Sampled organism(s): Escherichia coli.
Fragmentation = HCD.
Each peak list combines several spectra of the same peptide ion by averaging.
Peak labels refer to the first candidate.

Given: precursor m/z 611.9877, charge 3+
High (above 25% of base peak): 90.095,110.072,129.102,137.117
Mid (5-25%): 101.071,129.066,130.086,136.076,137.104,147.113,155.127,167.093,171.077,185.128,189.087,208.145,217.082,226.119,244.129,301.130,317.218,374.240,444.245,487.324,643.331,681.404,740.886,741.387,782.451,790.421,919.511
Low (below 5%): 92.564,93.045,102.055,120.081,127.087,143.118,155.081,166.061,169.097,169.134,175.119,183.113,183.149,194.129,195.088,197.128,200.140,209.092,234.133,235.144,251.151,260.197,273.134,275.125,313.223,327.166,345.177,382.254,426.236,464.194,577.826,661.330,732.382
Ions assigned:
mz,ion
129.102,y1-H2O
110.072,immonium H
147.113,y1
136.076,immonium Y
130.086,y1-NH3
374.240,y4
919.511,y9
189.087,a2
741.387,y13^2
217.082,b2
782.451,y8
487.324,y5
681.404,y7
317.218,y3
464.194,YYH internal
732.382,y13-H2O^2
260.197,y2
Best hit: TDK(+8.01)VYYHHTGHIGGIK (prob. 99%)
Formula: C77[13C]6H124N22[15N]2O23
Theoretical neutral mass: 1832.9413 Da
Explained intensity: 49%